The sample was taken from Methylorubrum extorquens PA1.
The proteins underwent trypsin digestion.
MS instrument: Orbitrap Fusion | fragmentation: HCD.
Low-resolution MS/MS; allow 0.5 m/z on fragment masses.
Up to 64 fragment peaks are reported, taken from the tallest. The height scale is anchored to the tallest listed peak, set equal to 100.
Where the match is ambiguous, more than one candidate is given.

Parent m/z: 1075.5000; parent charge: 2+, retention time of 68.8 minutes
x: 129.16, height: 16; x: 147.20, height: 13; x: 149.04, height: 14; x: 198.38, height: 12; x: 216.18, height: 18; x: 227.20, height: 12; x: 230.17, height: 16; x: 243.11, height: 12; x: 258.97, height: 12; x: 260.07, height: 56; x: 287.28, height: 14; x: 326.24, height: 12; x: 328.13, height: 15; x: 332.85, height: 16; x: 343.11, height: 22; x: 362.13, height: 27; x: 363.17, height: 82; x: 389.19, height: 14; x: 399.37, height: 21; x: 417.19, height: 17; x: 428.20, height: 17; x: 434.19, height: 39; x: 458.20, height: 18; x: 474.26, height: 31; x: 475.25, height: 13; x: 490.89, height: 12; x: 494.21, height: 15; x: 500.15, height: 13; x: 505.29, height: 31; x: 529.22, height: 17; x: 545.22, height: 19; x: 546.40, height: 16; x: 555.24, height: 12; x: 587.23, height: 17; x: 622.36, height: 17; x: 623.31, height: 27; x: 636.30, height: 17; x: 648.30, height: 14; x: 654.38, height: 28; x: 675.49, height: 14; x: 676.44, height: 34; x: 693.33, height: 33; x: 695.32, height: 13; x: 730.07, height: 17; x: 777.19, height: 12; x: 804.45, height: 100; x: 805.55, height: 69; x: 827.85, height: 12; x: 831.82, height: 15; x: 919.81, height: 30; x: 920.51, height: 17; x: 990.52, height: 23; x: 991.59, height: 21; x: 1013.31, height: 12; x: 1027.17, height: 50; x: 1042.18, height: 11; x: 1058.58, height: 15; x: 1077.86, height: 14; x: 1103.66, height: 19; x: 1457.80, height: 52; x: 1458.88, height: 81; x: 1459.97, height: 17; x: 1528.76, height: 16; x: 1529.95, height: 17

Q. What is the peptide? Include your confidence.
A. MQTNFAPEQLADPAMAASEK - 0.99

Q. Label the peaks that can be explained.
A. 129.16 is y1-H2O+, 147.20 is y1+, 243.11 is b2-NH3+, 260.07 is b2+, 343.11 is b3-H2O+, 363.17 is y3+, 417.19 is y4-NH3+, 434.19 is y4+, 458.20 is b4-NH3+, 505.29 is y5+, 622.36 is b5+, 636.30 is y6+, 675.49 is b6-H2O+, 676.44 is b6-NH3+, 693.33 is b6+, 804.45 is y8+, 990.52 is y10+, 1103.66 is y11+, 1457.80 is y14+, 1528.76 is y15+, 1529.95 is y15+ iso1

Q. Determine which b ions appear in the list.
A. b2, b5 and b6.

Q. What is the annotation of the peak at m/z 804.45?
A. m/z: 804.45 | Ion: y8+ | Description: the last 8 residues (PAMAASEK), charge 1+

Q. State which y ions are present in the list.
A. y1, y3, y4, y5, y6, y8, y10, y11, y14 and y15.